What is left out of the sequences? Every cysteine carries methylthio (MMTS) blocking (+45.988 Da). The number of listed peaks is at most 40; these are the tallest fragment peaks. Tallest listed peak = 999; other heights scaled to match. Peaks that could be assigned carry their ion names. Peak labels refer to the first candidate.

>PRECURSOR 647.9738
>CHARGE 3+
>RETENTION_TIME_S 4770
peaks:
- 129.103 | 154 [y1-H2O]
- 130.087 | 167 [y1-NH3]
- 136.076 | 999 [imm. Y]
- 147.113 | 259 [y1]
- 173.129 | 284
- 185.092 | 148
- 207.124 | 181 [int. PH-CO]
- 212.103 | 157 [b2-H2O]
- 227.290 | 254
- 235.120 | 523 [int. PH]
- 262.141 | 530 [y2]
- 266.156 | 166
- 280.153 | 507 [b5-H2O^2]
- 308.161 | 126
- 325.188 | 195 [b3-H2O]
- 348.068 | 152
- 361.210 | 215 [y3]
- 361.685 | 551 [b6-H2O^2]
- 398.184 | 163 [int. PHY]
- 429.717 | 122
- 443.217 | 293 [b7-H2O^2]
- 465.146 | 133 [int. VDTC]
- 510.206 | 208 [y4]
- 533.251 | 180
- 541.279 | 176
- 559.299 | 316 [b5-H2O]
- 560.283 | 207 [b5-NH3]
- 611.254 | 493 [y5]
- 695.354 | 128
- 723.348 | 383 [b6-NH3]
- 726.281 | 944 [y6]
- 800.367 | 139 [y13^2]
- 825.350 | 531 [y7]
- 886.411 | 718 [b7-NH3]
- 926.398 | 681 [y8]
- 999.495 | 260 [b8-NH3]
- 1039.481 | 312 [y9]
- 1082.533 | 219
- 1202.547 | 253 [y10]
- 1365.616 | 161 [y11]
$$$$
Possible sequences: {"QTIPHYYLTVDTCVDK": 0.99}
Calculated monoisotopic mass: 1940.9012 Da | Matched intensity: 84% | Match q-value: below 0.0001

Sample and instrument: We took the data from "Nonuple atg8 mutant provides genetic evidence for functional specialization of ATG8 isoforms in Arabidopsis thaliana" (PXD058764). The analysed material came from Arabidopsis thaliana. The sample: strain: Col-0; material: seedlings, 7-day-old; extract: streptavidin pull-down of biotinylated proteins, on-bead trypsin digest. Proteins were proteolysed with trypsin. The spectra come from Orbitrap Exploris 480, and fragmentation was by HCD.